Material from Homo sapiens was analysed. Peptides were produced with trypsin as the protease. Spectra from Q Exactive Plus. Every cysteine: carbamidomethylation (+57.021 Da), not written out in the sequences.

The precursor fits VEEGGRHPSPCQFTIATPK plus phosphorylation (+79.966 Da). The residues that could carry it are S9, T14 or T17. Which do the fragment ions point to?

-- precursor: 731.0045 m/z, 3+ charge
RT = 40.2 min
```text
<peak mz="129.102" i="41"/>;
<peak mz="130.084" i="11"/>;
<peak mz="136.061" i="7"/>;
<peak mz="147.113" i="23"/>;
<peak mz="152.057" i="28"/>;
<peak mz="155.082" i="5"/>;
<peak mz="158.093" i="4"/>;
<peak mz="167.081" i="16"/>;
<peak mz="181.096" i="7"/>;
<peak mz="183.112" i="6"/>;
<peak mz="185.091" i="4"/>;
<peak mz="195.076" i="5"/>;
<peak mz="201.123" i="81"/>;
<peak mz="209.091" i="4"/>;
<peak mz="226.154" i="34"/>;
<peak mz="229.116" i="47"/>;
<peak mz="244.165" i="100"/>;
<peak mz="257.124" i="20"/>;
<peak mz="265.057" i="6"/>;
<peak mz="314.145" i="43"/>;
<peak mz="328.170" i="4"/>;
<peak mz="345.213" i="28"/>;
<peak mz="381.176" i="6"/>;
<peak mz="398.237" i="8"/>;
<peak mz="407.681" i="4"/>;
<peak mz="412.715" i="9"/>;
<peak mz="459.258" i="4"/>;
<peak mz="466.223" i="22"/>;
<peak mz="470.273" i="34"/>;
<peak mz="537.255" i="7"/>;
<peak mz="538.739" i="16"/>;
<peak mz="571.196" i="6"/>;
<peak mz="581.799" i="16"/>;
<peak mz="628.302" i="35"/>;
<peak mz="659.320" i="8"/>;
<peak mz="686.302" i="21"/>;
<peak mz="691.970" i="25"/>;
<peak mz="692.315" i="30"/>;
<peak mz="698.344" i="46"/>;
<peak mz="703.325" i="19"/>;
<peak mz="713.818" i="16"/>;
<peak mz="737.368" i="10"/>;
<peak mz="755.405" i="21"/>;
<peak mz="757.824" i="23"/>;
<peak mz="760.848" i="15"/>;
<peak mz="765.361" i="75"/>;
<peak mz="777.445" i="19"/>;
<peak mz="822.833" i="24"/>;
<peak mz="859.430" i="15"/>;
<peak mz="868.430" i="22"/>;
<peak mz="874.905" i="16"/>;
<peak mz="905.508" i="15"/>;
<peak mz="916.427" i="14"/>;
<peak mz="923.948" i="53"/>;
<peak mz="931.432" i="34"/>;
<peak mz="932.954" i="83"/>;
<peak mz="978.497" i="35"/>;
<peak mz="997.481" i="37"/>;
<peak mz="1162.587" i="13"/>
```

S9 carries the modification: VEEGGRHPS[Phospho]PCQFTIATPK. Ion evidence (y10^2 at 581.799, y7 at 777.445 and y8 at 905.508) fits S9, not T14. Looking at y3 at 345.213, y10^2 at 581.799 and y7 at 777.445, the match is with S9, not with T17.

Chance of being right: 99%
Fragment ions:
  147.113 y1
  244.165 y2
  345.213 y3
  777.445 y7
  905.508 y8
  1162.587 y10
  581.799 y10^2
  713.818 y12^2
  229.116 b2
  628.302 b6
  765.361 b7
  129.102 y1-H2O
  130.084 y1-NH3
  226.154 y2-H2O
  398.237 y4-H2O
  868.430 y16-H3PO4^2
  932.954 y17-H3PO4^2
  997.481 y18-H3PO4^2
  931.432 b9-H3PO4
  466.223 b9-H3PO4^2
  822.833 b14-H2O^2
  874.905 b16-H3PO4^2
  201.123 a2
  737.368 a7
  698.344 precursor-H3PO4^3
  265.057 int. PS[Phospho]